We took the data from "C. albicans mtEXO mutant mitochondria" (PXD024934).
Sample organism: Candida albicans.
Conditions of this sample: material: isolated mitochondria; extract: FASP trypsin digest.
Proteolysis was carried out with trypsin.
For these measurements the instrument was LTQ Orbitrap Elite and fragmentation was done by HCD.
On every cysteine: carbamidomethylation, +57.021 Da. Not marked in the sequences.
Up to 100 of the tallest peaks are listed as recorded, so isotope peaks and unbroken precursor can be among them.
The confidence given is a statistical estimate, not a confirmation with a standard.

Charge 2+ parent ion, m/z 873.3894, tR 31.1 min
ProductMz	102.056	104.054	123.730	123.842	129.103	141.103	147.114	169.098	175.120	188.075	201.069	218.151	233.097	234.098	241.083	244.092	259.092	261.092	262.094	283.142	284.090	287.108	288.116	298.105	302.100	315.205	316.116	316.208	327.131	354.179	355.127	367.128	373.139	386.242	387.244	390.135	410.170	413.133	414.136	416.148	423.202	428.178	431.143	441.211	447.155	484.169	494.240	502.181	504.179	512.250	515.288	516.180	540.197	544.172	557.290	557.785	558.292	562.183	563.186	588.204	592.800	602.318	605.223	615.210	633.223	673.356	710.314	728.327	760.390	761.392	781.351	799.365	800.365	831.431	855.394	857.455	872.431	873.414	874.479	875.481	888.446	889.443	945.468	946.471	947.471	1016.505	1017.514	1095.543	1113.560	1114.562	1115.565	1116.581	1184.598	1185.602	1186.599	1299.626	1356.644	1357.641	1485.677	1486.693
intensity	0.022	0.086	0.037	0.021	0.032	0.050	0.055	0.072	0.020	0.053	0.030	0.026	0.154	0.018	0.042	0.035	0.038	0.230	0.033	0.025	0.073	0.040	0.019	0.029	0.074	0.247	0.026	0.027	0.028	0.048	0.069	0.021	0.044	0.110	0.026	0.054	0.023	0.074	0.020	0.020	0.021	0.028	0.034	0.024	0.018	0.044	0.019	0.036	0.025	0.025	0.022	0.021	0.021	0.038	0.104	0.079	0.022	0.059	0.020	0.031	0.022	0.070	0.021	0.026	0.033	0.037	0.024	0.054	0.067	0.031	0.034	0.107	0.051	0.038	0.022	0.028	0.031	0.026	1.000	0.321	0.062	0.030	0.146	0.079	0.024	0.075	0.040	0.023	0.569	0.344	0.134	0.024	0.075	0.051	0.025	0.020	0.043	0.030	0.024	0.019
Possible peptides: {"MEEGDAPAGGASASEAPAK": "secure"}
Explained intensity: 61%
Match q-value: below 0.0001
Protein match: dihydrolipoyllysine-residue succinyltransferase (KGD2, A0A1D8PTH3)
Location: 132-150
Organism: Candida albicans
Observed mass: 1744.764 Da
Fragment matches: y13 1113.560 | y13+i 1114.562 | y3 315.205 | b2 261.092 | a2 233.097 | y11 945.468 | y13+2i 1115.565 | y4 386.242 | y18-NH3(2+) 799.365 | imm(M) 104.054 | y11+i 946.471 | y12 1016.505 | y14 1184.598 | internal-EGD 302.100 | internal-EGD-H2O 284.090 | internal-AP 169.098 | y6 602.318 | y8 760.390 | y10 888.446 | b5 562.183 | y1 147.114 | b3 390.135 | y14+i 1185.602 | internal-AP-CO 141.103 | internal-PAGGA 354.179 | internal-EGDA 373.139 | y16 1356.644 | internal-EE-H2O 241.083 | y12+i 1017.514 | b5-H2O 544.172 | internal-EE 259.092 | y9 831.431 | y7 673.356 | internal-GDA 244.092 | internal-EEGD 431.143 | b6 633.223 | b2+i 262.094 | y1-H2O 129.103 | y8+i 761.392 | y16+i 1357.641 | y10+i 889.443 | internal-EEG-H2O 298.105 | y3+i 316.208 | internal-EEG 316.116 | y4+i 387.244 | b6-H2O 615.210 | y2 218.151 | internal-PAGG 283.142 | y14+2i 1186.599 | y11+2i 947.471 | internal-PAGGAS 441.211 | y13-H2O 1095.543 | y5 515.288 | imm(E) 102.056 | y14(2+) 592.800 | a6 605.223 | b5+i 563.186 | y15 1299.626 | b4 447.155 | a2+i 234.098